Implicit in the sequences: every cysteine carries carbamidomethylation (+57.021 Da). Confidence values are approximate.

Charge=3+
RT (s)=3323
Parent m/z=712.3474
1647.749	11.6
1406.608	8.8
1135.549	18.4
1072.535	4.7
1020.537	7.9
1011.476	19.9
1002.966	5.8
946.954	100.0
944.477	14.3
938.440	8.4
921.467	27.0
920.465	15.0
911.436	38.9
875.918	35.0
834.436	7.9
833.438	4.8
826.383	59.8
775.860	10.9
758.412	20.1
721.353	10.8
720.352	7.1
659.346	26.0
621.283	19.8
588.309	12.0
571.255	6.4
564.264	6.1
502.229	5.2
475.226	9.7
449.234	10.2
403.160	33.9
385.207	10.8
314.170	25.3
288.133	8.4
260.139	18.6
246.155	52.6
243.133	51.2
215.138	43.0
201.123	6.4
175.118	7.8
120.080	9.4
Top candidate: LEAAVTQAEQQGEVALNDAR, carrying a sodium ion in place of a proton (+21.982 Da) at an undetermined site
Confidence in the match: 0.90
Precursor neutral mass: 2134.020 Da
Peak labels: 175.12 -> y(1); 201.12 -> internal-VT; 215.14 -> a(2); 243.13 -> b(2); 246.16 -> y(2); 314.17 -> b(3); 385.21 -> b(4); 475.23 -> y(4); 588.31 -> y(5); 659.35 -> y(6); 758.41 -> y(7); 775.86 -> y(14)^2; 826.38 -> y(15)^2; 875.92 -> y(16)^2; 911.44 -> y(17)^2; 938.44 -> y(18)-NH3^2; 944.48 -> y(9); 946.95 -> y(18)^2; 1002.97 -> y(19)-NH3^2; 1011.48 -> y(19)^2; 1072.54 -> y(10)

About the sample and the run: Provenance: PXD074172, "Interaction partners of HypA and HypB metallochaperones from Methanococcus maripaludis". Species: Methanococcus maripaludis. Sample conditions: material: Strep-Tactin affinity-purified protein complexes. The sample was digested using trypsin. MS used: Orbitrap Fusion Lumos.